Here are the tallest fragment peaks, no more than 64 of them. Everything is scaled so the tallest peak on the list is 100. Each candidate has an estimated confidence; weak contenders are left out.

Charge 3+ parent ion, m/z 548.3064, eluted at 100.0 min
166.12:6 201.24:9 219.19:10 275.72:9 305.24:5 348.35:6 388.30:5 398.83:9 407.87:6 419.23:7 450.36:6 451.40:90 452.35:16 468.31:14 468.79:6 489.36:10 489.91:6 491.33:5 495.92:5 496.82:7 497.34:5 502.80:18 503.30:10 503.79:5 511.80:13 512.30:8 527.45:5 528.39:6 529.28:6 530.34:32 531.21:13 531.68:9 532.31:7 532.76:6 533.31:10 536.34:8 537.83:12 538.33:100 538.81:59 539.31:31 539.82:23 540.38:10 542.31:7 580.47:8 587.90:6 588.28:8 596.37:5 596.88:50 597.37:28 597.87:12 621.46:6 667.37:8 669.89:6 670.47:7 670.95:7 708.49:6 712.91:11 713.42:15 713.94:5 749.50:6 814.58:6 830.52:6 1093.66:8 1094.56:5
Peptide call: [+304.2054]-LQEMESAVK[+304.2054] - 90%
Bonds covered: 5 of 8
Protein match: Myosin-9 (Myh9, Q62812)
Residues: 1795-1803
Measured neutral mass: 1641.897 Da
Order taken from the database: L1-M4
Interpreted peaks:
y1: 451.40
y2++: 275.72
y3: 621.46
y4: 708.49
y5++: 419.23
b5++: 468.31
b6++: 511.80
b7: 1093.66
b8++: 596.88
y2-NH3: 533.31
b2-H2O: 528.39
b2-NH3: 529.28
b6-H2O++: 502.80
b7-H2O++: 538.33
b8-H2O++: 587.90
y1 iso1: 452.35
b7 iso1: 1094.56

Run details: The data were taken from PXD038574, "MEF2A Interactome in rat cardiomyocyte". The sample originates from Rattus norvegicus. The sample: strain: Sprague Dawley; material: primary neonatal cardiomyocytes; treatment: anti-Flag immunoprecipitation; medium: DMEM/F12 with 10% fetal bovine serum; mixed conditions: 3 Flag-MEF2A transfected and 3 non-transfected control IPs. Protein cleavage by trypsin. The measurements used Orbitrap Fusion as the mass spectrometer and CID for fragmentation. Fragments were measured at unit resolution, so match them within 0.5 m/z.